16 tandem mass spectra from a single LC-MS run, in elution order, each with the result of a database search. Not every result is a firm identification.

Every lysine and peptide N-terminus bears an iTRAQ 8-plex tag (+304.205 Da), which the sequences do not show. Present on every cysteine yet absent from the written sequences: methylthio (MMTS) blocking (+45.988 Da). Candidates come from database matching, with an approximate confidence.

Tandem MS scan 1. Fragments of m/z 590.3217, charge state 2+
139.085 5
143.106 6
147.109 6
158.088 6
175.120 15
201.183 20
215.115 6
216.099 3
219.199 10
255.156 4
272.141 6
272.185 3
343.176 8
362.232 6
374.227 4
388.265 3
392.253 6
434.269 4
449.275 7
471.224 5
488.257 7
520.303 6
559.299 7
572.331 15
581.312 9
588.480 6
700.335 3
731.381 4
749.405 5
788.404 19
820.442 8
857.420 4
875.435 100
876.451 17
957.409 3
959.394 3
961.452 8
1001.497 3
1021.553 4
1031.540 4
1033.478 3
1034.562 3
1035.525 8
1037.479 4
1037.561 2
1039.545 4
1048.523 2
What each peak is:
175.12 y1
488.26 y6
559.30 y7
731.38 y9
788.40 y10
449.28 b2
520.30 b3
749.41 b6
820.44 b7
215.12 y2-NH3
343.18 y4-NH3
471.22 y6-NH3
581.31 parent-H2O²⁺
Top candidate: SGATAGAAGGR [confident, 99%]
Bonds covered: 8 of 10
Neutral mass: 1178.629 Da
Order taken from the database: A8-G10

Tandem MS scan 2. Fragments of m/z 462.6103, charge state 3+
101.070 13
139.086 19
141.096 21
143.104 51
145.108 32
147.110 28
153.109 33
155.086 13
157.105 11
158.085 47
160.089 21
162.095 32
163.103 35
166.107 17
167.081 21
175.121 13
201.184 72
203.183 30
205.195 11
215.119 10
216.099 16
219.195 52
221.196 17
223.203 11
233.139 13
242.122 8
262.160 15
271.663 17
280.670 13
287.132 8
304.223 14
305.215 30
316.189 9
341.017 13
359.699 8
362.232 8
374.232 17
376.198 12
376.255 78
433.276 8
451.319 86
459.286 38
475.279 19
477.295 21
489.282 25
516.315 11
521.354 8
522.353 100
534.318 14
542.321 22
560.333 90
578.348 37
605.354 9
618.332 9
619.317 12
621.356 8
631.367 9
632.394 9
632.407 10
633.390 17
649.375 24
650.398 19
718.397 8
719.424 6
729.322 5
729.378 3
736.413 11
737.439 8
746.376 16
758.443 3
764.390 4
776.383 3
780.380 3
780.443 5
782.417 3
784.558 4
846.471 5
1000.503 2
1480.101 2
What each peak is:
451.32 y1
522.35 y2
737.44 y4
376.26 b1
477.30 b2
578.35 b3
649.38 b4
736.41 b5
633.39 y3-NH3
719.42 y4-H2O
459.29 b2-H2O
560.33 b3-H2O
631.37 b4-H2O
718.40 b5-H2O
846.47 b6-H2O
287.13 int. ASQ
101.07 Q immonium
Top candidate: ATTASQAK [confident, 99%]
Bonds covered: 7 of 7
Neutral mass: 1384.809 Da
Order taken from the database: none

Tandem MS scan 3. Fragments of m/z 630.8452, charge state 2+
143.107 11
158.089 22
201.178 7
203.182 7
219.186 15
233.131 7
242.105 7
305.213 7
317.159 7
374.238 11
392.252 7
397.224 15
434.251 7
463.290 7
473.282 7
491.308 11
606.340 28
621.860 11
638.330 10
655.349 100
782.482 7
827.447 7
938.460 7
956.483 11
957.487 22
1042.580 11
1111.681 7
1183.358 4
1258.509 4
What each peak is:
655.35 y7
392.25 b1
491.31 b2
606.34 b3
158.09 y1-NH3
397.22 y4-NH3
638.33 y7-NH3
305.21 cleaved tag
Top candidate: SVDPGSPAAR [fairly confident, 90%]
Bonds covered: 3 of 9
Neutral mass: 1259.676 Da
Order taken from the database: P4-R10

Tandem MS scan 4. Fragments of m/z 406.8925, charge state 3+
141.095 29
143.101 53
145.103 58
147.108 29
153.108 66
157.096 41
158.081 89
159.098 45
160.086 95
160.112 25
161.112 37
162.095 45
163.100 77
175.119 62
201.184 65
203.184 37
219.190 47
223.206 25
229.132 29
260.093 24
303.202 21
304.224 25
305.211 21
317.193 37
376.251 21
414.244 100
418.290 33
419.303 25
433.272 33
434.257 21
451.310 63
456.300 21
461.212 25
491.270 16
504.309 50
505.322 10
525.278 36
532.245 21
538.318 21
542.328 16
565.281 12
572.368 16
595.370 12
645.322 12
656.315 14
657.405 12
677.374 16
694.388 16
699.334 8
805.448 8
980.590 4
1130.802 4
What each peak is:
175.12 y1
317.19 y3
159.10 y3²⁺
414.24 y4
418.29 b1
505.32 b2
677.37 b4
805.45 b5
229.13 y2-NH3
525.28 y5-NH3
305.21 cleaved tag
Top candidate: LSGDQPAAR [fairly confident, 90%]
Bonds covered: 6 of 8
Neutral mass: 1217.656 Da
Order taken from the database: G3-D4

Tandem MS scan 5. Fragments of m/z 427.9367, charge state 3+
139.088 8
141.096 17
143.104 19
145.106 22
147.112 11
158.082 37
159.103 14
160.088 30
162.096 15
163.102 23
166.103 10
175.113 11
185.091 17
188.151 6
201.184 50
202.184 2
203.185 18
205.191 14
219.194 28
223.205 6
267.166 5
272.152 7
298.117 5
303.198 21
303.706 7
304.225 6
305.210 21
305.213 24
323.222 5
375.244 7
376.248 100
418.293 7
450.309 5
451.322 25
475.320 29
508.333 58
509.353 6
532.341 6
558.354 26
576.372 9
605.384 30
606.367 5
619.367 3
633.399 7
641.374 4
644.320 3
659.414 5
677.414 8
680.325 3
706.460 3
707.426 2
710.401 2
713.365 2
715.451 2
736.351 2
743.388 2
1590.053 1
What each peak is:
451.32 y1
508.33 y2
605.38 y3
303.20 y3²⁺
376.25 b1
475.32 b2
576.37 b3
677.41 b4
558.35 b3-H2O
659.41 b4-H2O
305.21 cleaved tag
Top candidate: AVTTPGK [confident, 99%]
Bonds covered: 6 of 6
Neutral mass: 1280.788 Da
Order taken from the database: none

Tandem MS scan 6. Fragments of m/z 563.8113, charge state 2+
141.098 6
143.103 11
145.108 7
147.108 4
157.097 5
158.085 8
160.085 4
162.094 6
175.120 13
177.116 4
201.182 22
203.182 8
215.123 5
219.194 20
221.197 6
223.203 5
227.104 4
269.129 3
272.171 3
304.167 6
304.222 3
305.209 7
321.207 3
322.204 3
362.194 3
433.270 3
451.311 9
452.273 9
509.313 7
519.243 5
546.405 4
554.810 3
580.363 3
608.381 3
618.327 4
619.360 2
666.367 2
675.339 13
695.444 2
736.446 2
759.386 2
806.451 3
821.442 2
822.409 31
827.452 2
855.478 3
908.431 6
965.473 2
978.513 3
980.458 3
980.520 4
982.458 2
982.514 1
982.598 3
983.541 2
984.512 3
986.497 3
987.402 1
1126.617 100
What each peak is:
175.12 y1
304.17 y2
519.24 y4
618.33 y5
675.34 y6
452.27 b1
608.38 b3
806.45 b5-NH3
554.81 parent-H2O²⁺
1126.62 parent
Top candidate: FGVQSER [leaning, 80%]; FGVQTDR [doubtful, 10%]
Neutral mass: 1125.608 Da

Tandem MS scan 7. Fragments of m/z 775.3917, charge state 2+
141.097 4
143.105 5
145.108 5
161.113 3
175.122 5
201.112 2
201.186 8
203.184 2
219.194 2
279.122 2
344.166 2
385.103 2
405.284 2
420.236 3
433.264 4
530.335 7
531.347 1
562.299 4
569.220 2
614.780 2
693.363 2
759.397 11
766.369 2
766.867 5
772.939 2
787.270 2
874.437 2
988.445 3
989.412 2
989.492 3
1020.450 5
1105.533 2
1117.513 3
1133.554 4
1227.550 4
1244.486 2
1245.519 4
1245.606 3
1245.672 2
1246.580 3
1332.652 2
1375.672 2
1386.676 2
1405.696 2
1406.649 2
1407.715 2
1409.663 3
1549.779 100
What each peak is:
175.12 y1
530.34 y4
759.40 y6
874.44 y7
1117.51 y10
433.26 b1
1020.45 b7
1133.55 b8
1375.67 b10
405.28 a1
766.87 parent-NH3²⁺
1549.78 parent
Top candidate: QEGGDNDLIER [confident, 99%]
Bonds covered: 6 of 10
Neutral mass: 1548.769 Da
Order taken from the database: E2-G4, N6-D7, I9-E10

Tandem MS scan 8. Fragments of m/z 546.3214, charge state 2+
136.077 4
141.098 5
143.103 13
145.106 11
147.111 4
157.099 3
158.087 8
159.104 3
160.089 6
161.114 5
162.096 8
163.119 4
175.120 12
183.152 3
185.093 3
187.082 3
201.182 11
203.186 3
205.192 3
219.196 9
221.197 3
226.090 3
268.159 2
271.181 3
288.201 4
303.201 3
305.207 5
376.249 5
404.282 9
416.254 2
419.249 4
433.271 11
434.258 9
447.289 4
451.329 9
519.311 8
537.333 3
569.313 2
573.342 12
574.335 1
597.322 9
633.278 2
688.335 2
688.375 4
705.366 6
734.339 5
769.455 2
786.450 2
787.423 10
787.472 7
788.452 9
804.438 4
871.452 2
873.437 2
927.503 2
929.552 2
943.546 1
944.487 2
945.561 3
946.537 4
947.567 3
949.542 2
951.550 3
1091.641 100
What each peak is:
175.12 y1
288.20 y2
573.34 y5
688.38 y6
404.28 b1
519.31 b2
705.37 b4
804.44 b5
271.18 y2-NH3
1091.64 parent
Top candidate: VDGEVLR [fairly confident, 90%]
Bonds covered: 5 of 6
Neutral mass: 1090.628 Da
Order taken from the database: G3-E4

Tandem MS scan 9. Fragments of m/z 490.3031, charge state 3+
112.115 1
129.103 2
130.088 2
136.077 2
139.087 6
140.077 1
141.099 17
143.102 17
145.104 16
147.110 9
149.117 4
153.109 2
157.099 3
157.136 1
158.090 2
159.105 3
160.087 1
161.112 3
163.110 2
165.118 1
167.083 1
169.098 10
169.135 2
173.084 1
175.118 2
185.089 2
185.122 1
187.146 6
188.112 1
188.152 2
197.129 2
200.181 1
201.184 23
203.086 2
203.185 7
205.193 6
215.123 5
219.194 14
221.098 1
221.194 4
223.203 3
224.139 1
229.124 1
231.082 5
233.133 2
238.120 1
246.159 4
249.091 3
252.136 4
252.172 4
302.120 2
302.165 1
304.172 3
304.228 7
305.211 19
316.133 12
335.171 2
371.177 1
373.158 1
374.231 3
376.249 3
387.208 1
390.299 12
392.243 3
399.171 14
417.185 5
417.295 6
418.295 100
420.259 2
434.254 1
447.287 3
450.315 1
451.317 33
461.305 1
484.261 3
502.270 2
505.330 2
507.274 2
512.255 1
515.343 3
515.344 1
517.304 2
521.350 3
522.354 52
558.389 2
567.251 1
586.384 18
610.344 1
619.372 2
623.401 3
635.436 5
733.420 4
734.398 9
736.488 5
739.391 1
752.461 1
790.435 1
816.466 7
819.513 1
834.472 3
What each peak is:
451.32 y1
522.35 y2
635.44 y3
736.49 y4
418.30 b1
515.34 b2
586.38 b3
733.42 b4
834.47 b5
505.33 y2-NH3
517.30 y7-H2O²⁺
816.47 b5-H2O
390.30 a1
558.39 a3
169.10 int. PA
231.08 int. M[Oxidation]T-H2O
249.09 int. M[Oxidation]T
316.13 int. PAM[Oxidation]
305.21 cleaved tag
Top candidate: IPAM[Oxidation]TIAK [confident, 99%]
Bonds covered: 7 of 7
Neutral mass: 1467.887 Da
Order taken from the database: none

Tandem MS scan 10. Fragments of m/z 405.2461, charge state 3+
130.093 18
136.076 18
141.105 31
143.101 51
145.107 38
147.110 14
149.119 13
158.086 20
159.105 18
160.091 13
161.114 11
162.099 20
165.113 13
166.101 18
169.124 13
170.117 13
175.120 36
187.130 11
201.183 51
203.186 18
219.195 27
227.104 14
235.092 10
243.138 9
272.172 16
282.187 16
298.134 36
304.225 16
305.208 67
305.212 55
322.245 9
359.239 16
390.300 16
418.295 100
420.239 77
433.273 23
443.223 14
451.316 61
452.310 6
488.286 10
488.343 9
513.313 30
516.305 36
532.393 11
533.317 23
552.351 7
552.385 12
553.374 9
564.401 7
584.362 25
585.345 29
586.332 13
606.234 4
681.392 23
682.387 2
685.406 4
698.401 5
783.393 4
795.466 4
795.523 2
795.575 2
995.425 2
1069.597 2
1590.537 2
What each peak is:
175.12 y1
272.17 y2
513.31 y4
584.36 y5
681.39 y6
420.24 b1
533.32 b2
305.21 cleaved tag
Top candidate: DLPAIQPR [leaning, 80%]; PNIPEAIR [doubtful, 5%]
Neutral mass: 1212.716 Da

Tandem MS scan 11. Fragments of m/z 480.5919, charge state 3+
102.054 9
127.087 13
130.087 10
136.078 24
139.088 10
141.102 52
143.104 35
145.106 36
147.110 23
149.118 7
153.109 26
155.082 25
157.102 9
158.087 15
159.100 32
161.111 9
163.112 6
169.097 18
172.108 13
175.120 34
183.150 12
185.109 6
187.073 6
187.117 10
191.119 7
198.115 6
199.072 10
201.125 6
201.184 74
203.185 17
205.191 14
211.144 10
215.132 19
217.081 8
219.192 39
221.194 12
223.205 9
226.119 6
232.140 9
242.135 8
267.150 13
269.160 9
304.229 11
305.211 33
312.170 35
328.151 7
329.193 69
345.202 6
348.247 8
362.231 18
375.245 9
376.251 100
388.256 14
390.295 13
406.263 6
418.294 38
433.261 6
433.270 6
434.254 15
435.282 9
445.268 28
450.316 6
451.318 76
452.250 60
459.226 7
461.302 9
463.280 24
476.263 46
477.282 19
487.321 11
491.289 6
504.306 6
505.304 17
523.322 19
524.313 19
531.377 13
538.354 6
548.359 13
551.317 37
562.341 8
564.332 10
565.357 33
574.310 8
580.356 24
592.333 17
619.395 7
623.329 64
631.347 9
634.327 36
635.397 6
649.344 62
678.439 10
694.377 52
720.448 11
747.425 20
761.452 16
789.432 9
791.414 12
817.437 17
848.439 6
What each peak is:
175.12 y1
232.14 y2
329.19 y3
476.26 y4
623.33 y5
312.17 y5²⁺
694.38 y6
791.41 y7
848.44 y8
376.25 b1
463.28 b2
592.33 b3
649.34 b4
817.44 b6
459.23 y4-NH3
445.27 b2-H2O
574.31 b3-H2O
631.35 b4-H2O
435.28 a2
564.33 a3
226.12 int. GPA
102.05 E immonium
305.21 cleaved tag
Top candidate: ASEGPAFFPGR [confident, 99%]
Bonds covered: 10 of 10
Neutral mass: 1438.754 Da
Order taken from the database: none

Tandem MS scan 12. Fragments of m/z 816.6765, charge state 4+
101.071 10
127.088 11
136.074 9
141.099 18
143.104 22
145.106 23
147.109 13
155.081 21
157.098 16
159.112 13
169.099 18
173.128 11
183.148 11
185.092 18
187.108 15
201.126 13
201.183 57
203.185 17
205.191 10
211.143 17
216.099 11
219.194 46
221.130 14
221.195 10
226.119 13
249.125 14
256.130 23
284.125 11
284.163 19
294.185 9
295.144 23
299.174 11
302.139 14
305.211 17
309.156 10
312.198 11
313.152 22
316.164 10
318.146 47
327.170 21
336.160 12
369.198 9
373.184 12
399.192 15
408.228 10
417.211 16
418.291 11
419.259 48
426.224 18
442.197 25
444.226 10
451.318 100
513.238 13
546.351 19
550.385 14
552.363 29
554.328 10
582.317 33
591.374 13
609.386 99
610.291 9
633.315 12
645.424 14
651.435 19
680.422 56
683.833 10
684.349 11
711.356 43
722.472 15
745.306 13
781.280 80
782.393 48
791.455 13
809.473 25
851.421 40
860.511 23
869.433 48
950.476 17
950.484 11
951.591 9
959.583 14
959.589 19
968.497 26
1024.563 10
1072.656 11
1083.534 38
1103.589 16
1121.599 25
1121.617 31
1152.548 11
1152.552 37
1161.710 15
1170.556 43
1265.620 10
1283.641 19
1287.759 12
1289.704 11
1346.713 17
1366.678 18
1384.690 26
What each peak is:
451.32 y1
552.36 y2
609.39 y3
680.42 y4
809.47 y5
1024.56 y7
1121.62 y8
1289.70 y10
1346.71 y11
419.26 b1
582.32 b2
711.36 b3
782.39 b4
869.43 b5
968.50 b6
1083.53 b7
1170.56 b8
1283.64 b9
1384.69 b10
591.37 y3-H2O
791.46 y5-H2O
1103.59 y8-H2O
851.42 b5-H2O
950.48 b6-H2O
1152.55 b8-H2O
1265.62 b9-H2O
1366.68 b10-H2O
554.33 a2
127.09 int. GP-CO
155.08 int. GP
157.10 int. PS-CO
159.11 int. SV-CO
169.10 int. PA
185.09 int. PS
187.11 int. SV
216.10 int. SQ
221.13 int. TF-CO
226.12 int. GPA
249.13 int. TF
256.13 int. TGP
313.15 int. PSQ
101.07 Q immonium
136.07 Y immonium
305.21 cleaved tag
Top candidate: NYEASVDSLTFSVVTGPAPSQEAGTK [confident, 99%]
Bonds covered: 19 of 25
Neutral mass: 3262.677 Da
Order taken from the database: F11-T15, P17-A18, S20-Q21

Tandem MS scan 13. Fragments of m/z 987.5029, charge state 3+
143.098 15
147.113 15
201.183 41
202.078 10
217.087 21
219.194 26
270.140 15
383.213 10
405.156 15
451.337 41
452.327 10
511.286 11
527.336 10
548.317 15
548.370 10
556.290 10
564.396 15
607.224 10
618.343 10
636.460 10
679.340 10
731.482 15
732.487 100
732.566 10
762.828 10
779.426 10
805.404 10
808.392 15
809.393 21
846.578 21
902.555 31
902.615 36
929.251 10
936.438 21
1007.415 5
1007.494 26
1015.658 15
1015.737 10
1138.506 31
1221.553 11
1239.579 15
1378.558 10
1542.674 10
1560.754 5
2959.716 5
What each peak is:
564.40 y2
732.49 y4
902.62 y6
679.34 b3
808.39 b4
936.44 b5
1007.49 b6
1138.51 b7
1239.58 b8
1542.67 b11
1221.55 b8-H2O
Top candidate: QDMEQAMTSSEMANSLGLPALK [fairly confident, 90%]
Bonds covered: 10 of 21
Neutral mass: 2959.487 Da
Order taken from the database: Q1-M3, S9-E11, M12-L16, G17-L18, P19-A20, L21-K22

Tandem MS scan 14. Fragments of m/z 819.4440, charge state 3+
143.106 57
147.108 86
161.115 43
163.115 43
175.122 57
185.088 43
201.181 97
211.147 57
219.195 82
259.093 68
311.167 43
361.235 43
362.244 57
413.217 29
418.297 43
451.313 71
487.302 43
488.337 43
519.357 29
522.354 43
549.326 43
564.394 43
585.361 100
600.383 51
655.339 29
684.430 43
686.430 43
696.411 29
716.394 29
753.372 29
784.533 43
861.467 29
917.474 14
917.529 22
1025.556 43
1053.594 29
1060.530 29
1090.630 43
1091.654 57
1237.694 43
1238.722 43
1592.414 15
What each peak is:
175.12 y1
585.36 y5
684.43 y6
1090.63 y10
1237.69 y11
716.39 y13²⁺
418.30 b1
Top candidate: LSYQNDPPFGSYVVPITVR [fairly confident, 90%]
Bonds covered: 7 of 18
Neutral mass: 2455.310 Da
Order taken from the database: S2-D6, G10-V13, P15-V18

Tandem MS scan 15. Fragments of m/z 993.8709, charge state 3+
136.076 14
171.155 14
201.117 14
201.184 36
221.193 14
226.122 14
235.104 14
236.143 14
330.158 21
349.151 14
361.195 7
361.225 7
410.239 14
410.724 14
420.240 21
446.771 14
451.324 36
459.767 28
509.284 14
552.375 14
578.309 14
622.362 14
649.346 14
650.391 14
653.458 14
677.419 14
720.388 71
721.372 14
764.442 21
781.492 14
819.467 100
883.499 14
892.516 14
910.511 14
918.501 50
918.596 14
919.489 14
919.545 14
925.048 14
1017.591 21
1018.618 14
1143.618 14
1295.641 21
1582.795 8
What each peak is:
451.32 y1
552.38 y2
1143.62 y7
420.24 b1
578.31 b3
649.35 b4
720.39 b5
819.47 b6
1017.59 b8
764.44 y4-NH3
892.52 y5-NH3
349.15 int. NSF
136.08 Y immonium
Top candidate: DSAAAVVVYDITNVNSFQQTTK [fairly confident, 90%]
Bonds covered: 9 of 21
Neutral mass: 2978.591 Da
Order taken from the database: S2-A3, Y9-N15, S16-T20

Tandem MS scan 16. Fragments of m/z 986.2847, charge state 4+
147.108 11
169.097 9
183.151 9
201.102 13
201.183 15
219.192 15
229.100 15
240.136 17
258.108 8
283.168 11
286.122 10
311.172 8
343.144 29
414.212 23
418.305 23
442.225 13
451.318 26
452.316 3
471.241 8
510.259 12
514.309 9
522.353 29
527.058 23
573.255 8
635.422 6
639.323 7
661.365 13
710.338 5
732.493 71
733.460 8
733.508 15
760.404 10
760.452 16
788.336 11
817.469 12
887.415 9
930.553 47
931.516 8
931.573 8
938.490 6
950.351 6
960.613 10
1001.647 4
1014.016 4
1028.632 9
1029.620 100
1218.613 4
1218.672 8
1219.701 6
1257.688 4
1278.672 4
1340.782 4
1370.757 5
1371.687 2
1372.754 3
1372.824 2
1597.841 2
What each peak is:
451.32 y1
522.35 y2
732.49 y4
960.61 y6
1218.67 y8
418.31 b1
760.45 b4
817.47 b5
930.55 b6
1029.62 b7
1370.76 y10-H2O
169.10 int. PA
229.10 int. PM
258.11 int. QE
286.12 int. PMG
311.17 int. PAAA
343.14 int. PMGG
573.26 int. PMGGVM
Top candidate: IQDVGLVPMGGVMSGAVPAAAAQEAVEEDIPIAK [fairly confident, 90%]
Bonds covered: 10 of 33
Neutral mass: 3941.110 Da
Order taken from the database: Q2-V4, P8-V26, D29-I30, P31-I32

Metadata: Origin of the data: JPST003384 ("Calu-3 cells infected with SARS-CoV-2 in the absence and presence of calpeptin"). Source species: Homo sapiens. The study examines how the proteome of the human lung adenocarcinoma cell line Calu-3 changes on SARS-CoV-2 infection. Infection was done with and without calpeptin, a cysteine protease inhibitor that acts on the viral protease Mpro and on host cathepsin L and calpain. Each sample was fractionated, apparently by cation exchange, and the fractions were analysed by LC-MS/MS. Sample conditions: strain: Calu-3; material: cells. Peptides were produced with trypsin as the protease. Instrument of acquisition: TripleTOF 5600.